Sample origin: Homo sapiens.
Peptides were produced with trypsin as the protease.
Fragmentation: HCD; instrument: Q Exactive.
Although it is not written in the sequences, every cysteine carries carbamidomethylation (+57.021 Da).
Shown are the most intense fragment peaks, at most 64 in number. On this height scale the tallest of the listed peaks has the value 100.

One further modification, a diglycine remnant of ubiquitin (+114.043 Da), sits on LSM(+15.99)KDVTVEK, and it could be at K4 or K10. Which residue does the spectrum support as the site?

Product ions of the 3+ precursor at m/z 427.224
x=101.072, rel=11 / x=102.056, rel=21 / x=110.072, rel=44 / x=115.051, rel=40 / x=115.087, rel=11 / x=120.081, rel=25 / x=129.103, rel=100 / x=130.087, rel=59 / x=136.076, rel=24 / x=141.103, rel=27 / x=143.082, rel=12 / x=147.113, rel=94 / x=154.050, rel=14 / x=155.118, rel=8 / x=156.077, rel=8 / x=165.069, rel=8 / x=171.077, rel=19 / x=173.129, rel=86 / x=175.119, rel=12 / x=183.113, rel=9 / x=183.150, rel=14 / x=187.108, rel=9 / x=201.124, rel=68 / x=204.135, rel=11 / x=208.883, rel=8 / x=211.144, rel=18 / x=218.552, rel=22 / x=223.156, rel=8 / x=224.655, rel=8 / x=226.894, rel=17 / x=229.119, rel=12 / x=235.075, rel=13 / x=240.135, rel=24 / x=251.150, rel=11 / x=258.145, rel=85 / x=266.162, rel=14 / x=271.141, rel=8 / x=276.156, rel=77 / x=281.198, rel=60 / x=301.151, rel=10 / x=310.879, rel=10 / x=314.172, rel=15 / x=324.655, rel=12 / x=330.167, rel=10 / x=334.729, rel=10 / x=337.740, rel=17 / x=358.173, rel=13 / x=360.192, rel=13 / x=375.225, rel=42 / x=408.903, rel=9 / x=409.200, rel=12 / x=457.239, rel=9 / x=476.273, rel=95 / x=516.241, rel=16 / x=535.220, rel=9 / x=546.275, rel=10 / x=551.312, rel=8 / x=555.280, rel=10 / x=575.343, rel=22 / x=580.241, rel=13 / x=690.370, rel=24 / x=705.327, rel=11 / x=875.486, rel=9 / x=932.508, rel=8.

So it is K4: LSM(+15.99)K(+114.04)DVTVEK. K4, not K10, is consistent with y1 at 147.113, y2 at 276.156 and y4 at 476.273.

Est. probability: 0.99
Labelled peaks:
147.113  y1
276.156  y2
375.225  y3
476.273  y4
575.343  y5
690.370  y6
932.508  y7
201.124  b2
705.327  b5
129.103  y1-H2O
130.087  y1-NH3
258.145  y2-H2O
183.113  b2-H2O
173.129  a2
229.119  int. VE
235.075  int. SM(+15.99)
330.167  int. TVE
358.173  int. K(+114.04)D
457.239  int. K(+114.04)DV
102.056  imm E